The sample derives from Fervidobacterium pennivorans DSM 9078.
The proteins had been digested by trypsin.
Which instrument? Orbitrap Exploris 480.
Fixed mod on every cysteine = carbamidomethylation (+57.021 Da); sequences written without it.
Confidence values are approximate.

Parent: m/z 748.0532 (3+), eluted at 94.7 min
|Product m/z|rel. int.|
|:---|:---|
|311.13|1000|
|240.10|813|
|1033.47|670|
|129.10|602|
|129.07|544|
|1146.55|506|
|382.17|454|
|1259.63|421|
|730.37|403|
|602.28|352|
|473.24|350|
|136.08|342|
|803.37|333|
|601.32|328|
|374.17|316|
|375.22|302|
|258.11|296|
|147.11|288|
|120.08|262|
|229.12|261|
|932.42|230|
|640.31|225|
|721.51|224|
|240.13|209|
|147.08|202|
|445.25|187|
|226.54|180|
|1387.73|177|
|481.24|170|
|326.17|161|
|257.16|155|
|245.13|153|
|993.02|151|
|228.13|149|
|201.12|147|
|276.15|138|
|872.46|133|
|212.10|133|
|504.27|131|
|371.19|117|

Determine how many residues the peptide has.
A total of 19 residues.

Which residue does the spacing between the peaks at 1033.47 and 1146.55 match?
A gap of 113.08 fits leucine or isoleucine (L/I), residue mass 113.08.

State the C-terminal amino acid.
K, lysine.

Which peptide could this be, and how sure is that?
1. EQAAVEVQKLLTEYGCYIK (0.99)

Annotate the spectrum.
147.11: y1 +K
640.31: y5
803.37: y6 +Y
932.42: y7 +E
1033.47: y8 +T
1146.55: y9 +L
1259.63: y10 +L
1387.73: y11 +K
872.46: y14++ +EVQ
993.02: y17++ +AAV
258.11: b2 +EQ
129.10: y1-H2O
240.10: b2-H2O
311.13: b3-H2O
382.17: b4-H2O
481.24: b5-H2O
201.12: VE-CO internal
228.13: VQ internal
229.12: VE internal
257.16: QK internal
371.19: AAVE internal
136.08: Imm-Y

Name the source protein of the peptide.
Iron-only hydrogenase system regulator (Ferpe_0286, H9UA84), residues 19 to 37.

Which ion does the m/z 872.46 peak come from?
m/z 872.46 is labelled y14++, which refers to the last 14 residues (EVQKLLTEYGCYIK), charge 2+.